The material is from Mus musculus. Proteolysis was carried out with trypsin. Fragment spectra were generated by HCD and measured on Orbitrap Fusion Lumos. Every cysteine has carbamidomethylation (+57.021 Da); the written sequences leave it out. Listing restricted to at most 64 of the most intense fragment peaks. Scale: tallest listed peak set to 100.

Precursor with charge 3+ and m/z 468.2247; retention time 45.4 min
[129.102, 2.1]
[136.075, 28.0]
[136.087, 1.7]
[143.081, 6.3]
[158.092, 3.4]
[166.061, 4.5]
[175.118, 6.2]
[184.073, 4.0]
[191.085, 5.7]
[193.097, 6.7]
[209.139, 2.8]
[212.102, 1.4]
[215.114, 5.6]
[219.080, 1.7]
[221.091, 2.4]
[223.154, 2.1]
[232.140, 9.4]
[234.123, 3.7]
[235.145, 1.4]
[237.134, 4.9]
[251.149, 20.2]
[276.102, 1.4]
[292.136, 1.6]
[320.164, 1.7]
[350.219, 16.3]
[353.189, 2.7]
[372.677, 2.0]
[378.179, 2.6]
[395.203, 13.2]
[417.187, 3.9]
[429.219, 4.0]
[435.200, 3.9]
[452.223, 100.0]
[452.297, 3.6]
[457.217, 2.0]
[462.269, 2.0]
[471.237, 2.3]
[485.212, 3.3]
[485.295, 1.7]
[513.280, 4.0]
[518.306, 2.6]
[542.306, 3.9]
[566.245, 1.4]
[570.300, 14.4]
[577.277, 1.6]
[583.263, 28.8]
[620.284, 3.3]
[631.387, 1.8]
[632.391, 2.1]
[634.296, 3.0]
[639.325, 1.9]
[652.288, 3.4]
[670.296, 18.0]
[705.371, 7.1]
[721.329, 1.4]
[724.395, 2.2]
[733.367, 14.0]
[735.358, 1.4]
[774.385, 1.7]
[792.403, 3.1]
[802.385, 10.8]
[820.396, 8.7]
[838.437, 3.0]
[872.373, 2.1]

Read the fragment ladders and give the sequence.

Precursor: m/z 468.2247; charge: 3+; neutral mass: 1401.652 Da.

y ladder, read from the C-terminal end, beginning with water plus a proton (19.018):
y1 175.118: +156.100 = R
y2 232.140: +57.022 = G
y3 395.203: +163.063 = Y
y4 452.223: +57.020 = G
y5 583.263: +131.040 = M
y6 670.296: +87.033 = S
Gap between the last y ion and the whole peptide (MH+): 732.36 = a stretch of undetermined residues

From the N-terminus, the b series, with one proton (1.007) as its origin:
b2 251.149: +250.142 = maybe H + L/I; order not shown
b3 350.219: +99.070 = V
b4 513.280: +163.061 = Y
b5 570.300: +57.020 = G
b6 733.367: +163.067 = Y
b7 820.396: +87.029 = S

Putting the steps together: <gap 250.142>VYGYSMGYGR. This is not a full sequence.

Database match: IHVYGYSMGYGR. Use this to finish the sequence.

IH weighs 250.143, for the gap of 250.142.
Calculated mass 1401.650 Da; observed 1401.652 Da.

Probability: 99%
Peak annotations: immonium Y = 136.08 | y1-NH3 = 158.09 | y1 = 175.12 | int(SM-CO) = 191.09 | int(YG-CO) = 193.10 | int(HV-CO) = 209.14 | y2-NH3 = 215.11 | int(SM) = 219.08 | int(YG) = 221.09 | a2 = 223.15 | y2 = 232.14 | int(HV) = 237.13 | b2 = 251.15 | int(SMG) = 276.10 | y5 2+ = 292.14 | b3 = 350.22 | y3-NH3 = 378.18 | y3 = 395.20 | y7 2+ = 417.19 | y4-NH3 = 435.20 | y4 = 452.22 | int(HVYG) = 457.22 | b4 = 513.28 | a5 = 542.31 | b5 = 570.30 | y5 = 583.26 | y6-H2O = 652.29 | y6 = 670.30 | a6 = 705.37 | b6 = 733.37 | a7 = 792.40 | b7-H2O = 802.39 | b7 = 820.40 | y8-H2O = 872.37